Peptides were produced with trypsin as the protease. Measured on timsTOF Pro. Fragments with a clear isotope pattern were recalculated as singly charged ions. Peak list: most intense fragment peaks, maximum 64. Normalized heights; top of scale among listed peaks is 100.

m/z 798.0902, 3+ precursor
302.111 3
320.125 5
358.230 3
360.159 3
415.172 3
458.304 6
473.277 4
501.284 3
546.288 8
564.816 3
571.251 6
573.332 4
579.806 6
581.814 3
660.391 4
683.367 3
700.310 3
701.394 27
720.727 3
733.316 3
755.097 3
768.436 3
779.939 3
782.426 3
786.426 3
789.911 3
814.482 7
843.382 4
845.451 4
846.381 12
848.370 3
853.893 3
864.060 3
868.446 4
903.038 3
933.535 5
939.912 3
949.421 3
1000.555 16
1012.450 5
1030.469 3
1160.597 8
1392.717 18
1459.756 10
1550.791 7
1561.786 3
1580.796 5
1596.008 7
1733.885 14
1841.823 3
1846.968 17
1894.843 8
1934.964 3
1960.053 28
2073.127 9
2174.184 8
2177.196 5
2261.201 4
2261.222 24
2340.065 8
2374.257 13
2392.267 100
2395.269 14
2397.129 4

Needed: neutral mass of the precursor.
The expression (m/z − 1.00728) × 3 evaluates to 2391.249 Da.

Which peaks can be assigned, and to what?
458.304: y4
573.332: y5
701.394: y6
814.482: y7
1000.555: y8
1459.756: y12
1733.885: y14
1846.968: y15
1960.053: y16
2073.127: y17
2174.184: y18
2261.222: y19
320.125: b3
546.288: b5
579.806: b10^2
1392.717: b12
789.911: b13^2
1934.964: b16
302.111: b3-18
1561.786: b13-17
2392.267: p

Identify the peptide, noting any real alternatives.
MSTLLIHHPQYAWLQDLGLR, probability 0.99

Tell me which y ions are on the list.
y4, y5, y6, y7, y8, y12, y14, y15, y16, y17, y18 and y19.